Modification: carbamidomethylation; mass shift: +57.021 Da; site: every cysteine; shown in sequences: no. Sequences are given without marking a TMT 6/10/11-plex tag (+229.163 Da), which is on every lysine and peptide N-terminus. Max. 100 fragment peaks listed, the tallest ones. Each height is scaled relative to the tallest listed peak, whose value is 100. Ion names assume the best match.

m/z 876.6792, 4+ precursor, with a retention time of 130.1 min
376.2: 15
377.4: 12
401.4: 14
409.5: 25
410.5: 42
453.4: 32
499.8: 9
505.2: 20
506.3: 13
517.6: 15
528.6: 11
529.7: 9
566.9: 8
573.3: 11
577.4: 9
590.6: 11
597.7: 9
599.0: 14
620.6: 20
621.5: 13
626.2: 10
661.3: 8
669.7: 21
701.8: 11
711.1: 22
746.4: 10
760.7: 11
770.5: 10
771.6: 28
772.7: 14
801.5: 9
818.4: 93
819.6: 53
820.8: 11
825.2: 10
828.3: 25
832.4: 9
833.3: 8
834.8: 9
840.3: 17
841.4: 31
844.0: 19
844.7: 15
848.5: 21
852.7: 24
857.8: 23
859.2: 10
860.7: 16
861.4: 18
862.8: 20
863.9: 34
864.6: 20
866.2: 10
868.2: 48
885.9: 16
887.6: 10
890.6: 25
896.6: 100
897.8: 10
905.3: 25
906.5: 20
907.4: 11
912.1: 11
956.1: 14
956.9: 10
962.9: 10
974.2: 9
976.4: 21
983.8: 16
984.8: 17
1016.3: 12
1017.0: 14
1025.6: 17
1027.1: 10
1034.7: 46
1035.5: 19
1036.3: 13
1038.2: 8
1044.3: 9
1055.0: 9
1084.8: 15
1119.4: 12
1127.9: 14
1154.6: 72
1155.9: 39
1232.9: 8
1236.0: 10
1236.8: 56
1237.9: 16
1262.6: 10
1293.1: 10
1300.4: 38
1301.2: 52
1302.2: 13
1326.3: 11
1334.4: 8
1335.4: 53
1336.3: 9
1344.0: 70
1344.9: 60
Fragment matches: 376.2: y1, 505.2: y2, 818.4: y5, 453.4: y6 2+, 1034.7: y17 2+, 1127.9: y19 2+, 573.3: b3, 771.6: b5, 841.4: b14 2+, 974.2: b17 2+, 1154.6: b20 2+, 1236.0: b21 2+, 1300.4: b22 2+, 1344.0: b23 2+, 868.2: b15-H2O 2+, 896.6: b16-H2O 2+, 905.3: y6 or b16 2+, 912.1: y14 2+ or y23 3+, 772.7: b5 M+1, 819.6: y5 M+1
Shortlist:
1. TLEVVS[+79.9663]PSQSVTGSAGHTPYYQSPTDEK (very likely)
2. TLEVVSPS[+79.9663]QSVTGSAGHTPYYQSPTDEK (long shot)
Mods: phosphorylation on S6 | Molecular formula: C144[13C]8H238N35[15N]2O55P | Calculated monoisotopic mass: 3502.6911 Da | Precursor mass error: -1.0 ppm | Bonds covered: 12 of 27 | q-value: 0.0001 | Source protein: Microtubule-associated protein 1B (Map1b, P14873) | Protein positions: 1312-1339 | Organism: Mus musculus | Residues the ladder does not order: T1-E3, S6-Q9, S10-V11, T12-S14, A15-H17, T18-Y20, P24-D26

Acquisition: The sample was taken from Mus musculus. Striatum lysed in RIPA, acetone precipitated, reduced/alkylated, trypsin digested, TMT labelled and pooled; phosphopeptides enriched with Fe-NTA; nanoLC on PepMap C18 (240 min gradient), Orbitrap Fusion SPS-MS3. The sample: material: striatum; treatment: L-DOPA; extract: phosphopeptide enrichment (Fe-NTA). Protease used: trypsin. Mass spectrometer: Orbitrap Fusion. Fragmentation method: CID. MS2 resolution: low (0.5 m/z tolerance).